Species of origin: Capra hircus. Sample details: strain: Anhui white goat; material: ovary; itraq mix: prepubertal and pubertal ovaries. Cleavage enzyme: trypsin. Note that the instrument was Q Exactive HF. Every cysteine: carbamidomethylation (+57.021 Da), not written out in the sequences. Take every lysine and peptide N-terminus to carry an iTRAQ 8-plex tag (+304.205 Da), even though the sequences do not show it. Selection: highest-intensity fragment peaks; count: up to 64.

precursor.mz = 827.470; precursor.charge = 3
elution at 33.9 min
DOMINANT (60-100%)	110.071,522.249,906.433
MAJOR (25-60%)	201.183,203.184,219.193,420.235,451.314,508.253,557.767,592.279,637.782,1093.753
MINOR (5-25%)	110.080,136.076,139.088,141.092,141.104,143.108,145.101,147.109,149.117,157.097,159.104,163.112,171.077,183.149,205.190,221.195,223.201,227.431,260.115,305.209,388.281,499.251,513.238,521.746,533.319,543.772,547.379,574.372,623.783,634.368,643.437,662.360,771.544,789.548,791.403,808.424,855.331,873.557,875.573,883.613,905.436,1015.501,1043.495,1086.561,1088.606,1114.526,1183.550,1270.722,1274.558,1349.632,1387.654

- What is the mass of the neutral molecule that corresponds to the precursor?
  The m/z less the proton mass (1.00728), all multiplied by 3, is 2479.388 Da.

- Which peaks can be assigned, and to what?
  imm H = 110.071; cleaved tag = 305.209; b1 = 420.235; y1 = 451.314; b6-H2O^2 = 513.238; b6^2 = 522.249; b2 = 533.319; y4^2 = 547.379; b7^2 = 557.767; a3 = 634.368; b8^2 = 637.782; int PIK = 643.437; b3 = 662.360; b4 = 791.403; y2 = 883.613; b5 = 906.433; a6 = 1015.501; b6 = 1043.495; y4 = 1093.753; b7 = 1114.526; b8 = 1274.558; b9 = 1387.654

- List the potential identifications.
  DLEEDHACIPIKK
Est. probability: 99%

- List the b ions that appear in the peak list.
  b1, b2, b3, b4, b5, b6, b7, b8 and b9.

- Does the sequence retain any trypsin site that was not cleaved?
  Count: 1. Location: after K12.

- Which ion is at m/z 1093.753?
  At m/z 1093.753 the ion is y4, which denotes the last 4 residues (PIKK), charge 1+.